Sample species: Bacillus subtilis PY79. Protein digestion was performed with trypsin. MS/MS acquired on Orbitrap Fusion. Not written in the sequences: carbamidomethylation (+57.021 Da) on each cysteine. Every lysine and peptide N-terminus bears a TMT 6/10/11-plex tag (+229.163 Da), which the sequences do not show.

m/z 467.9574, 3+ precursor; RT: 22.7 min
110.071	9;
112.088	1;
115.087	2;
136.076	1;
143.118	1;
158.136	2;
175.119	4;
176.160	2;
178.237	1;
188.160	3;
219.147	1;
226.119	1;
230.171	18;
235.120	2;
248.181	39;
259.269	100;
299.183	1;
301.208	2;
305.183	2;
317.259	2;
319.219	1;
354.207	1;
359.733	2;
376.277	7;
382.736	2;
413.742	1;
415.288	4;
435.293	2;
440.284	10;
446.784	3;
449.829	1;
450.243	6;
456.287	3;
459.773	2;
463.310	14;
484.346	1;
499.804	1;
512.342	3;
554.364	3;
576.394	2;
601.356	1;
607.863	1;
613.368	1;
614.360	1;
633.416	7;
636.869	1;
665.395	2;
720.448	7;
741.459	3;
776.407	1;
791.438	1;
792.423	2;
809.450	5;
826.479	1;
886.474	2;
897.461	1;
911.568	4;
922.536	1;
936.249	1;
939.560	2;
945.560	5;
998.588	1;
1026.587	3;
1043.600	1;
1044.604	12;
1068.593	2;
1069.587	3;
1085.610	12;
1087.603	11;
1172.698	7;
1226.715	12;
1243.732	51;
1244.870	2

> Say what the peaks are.
whole tag 230.171 | y2 463.310 | b2-NH3 440.284 | y4 633.416 | y5 720.448 | y1 376.277 | b6-NH3 809.450 | y7 945.560 | a7 911.568 | b8 1026.587 | b3 554.364 | b4-NH3 665.395 | b1 301.208 | y3 576.394 | b7 939.560 | b7-NH3 922.536 | b6++ 413.742 | b6 826.479 | Imm-R-NH3 112.088

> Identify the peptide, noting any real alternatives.
ARPQSGLSK
Match confidence: 0.99

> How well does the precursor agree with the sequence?
Expected m/z 467.9575; deviation -0.1 ppm.

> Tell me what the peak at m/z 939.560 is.
m/z 939.560 is assigned as b7, that is, the first 7 residues (ARPQSGL), charge 1+.